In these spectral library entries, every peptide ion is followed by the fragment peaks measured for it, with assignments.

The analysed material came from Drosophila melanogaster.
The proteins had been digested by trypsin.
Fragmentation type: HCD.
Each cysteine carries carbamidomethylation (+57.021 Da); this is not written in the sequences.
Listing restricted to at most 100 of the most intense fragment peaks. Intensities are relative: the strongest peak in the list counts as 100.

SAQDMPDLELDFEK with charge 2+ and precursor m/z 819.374
'101.0718','21' Q immonium
'104.0536','13' M immonium
'110.0720','17'
'120.0663','6'
'120.0815','48' F immonium
'129.0664','6'
'129.1028','35' y1-H2O
'130.0871','6' y1-NH3
'131.0822','10' a2
'136.0763','36'
'143.1187','7'
'147.1131','14' y1
'155.0823','15'
'157.1342','11'
'159.0771','16' b2
'166.0870','14'
'171.1132','8'
'173.0929','7'
'175.1194','13'
'185.0931','6'
'185.1295','9'
'186.0886','7'
'197.1292','9'
'199.1084','11'
'201.0877','7'
'201.1242','27'
'211.1452','11'
'213.0882','10'
'214.1199','6'
'215.1403','9'
'226.1561','10'
'227.0671','7'
'227.1037','7'
'228.1350','10'
'229.1192','20'
'242.1507','6'
'244.0940','24'
'244.1669','26'
'254.1507','15'
'256.1659','27'
'261.1219','7'
'261.1577','6'
'268.1673','6'
'276.1567','7' y2
'279.1351','100'
'287.1367','7' b3
'298.1793','7'
'303.3877','33'
'303.4100','45'
'314.1477','9'
'324.1925','7'
'325.1520','9'
'325.1882','17'
'326.1714','8'
'327.2405','6'
'340.1875','6'
'343.1983','11'
'375.1357','6'
'380.1835','16'
'399.2367','9'
'402.1623','24' b4
'423.2257','9' y3
'445.2519','9'
'457.2065','14'
'538.2522','11' y4
'544.3238','11'
'554.2420','9'
'586.3679','6'
'615.3589','15'
'651.3382','10' y5
'673.8126','23'
'683.3293','12'
'701.3533','11'
'728.4453','8'
'755.3978','6'
'780.3863','7' y6
'811.3391','13'
'836.4152','8'
'843.4721','9'
'883.4527','7'
'907.4602','7'
'935.4532','14'
'941.3932','7'
'943.5079','58'
'957.4412','6'
'1041.5164','13'
'1058.5267','6'
'1071.5839','6'
'1105.5430','55' y9
'1140.5901','7'
'1144.4691','20'
'1146.4668','7'
'1196.6509','62'
'1210.5352','43'
'1236.5789','9' y10
'1258.5629','10'
'1283.6885','25'
'1351.6140','10' y11
'1359.6051','6'
'1684.7457','6'
Conf.: 99%